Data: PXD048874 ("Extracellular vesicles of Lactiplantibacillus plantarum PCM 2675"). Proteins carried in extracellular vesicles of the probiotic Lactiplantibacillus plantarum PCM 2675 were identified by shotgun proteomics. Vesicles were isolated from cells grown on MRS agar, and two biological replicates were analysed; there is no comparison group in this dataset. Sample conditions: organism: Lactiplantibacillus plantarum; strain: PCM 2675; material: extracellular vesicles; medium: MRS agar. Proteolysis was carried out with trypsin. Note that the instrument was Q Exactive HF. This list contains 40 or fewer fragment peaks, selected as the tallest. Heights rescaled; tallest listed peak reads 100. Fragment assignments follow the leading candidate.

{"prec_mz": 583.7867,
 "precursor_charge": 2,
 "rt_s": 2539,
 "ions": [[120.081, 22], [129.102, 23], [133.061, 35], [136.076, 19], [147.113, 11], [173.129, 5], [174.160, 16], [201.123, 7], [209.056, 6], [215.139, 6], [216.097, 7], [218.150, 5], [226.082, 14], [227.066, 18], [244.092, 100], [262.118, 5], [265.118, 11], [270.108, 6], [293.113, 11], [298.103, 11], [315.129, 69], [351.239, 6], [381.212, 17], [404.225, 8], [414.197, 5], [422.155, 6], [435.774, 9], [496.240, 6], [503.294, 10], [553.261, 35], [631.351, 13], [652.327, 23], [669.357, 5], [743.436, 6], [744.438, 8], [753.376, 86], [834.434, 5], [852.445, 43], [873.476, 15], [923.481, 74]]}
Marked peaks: 147.11 [y1+], 218.15 [y2+], 381.21 [y3+], 496.24 [y4+], 553.26 [y5+], 652.33 [y6+], 753.38 [y7+], 852.45 [y8+], 923.48 [y9+], 244.09 [b2+], 315.13 [b3+], 414.20 [b4+], 129.10 [y1-H2O+], 201.12 [y2-NH3+], 834.43 [y8-H2O+], 226.08 [b2-H2O+], 227.07 [b2-NH3+], 298.10 [b3-NH3+], 216.10 [a2+], 136.08 [immonium Y]
Assignment: DQAVTVGDYAK
Confidence: near certain
PTMs: none
Chemical formula: C50H79N13O19
Theoretical neutral mass: 1165.5615 Da
Intensity explained: 73%
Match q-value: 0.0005
Residues whose order the peaks leave open: D1-Q2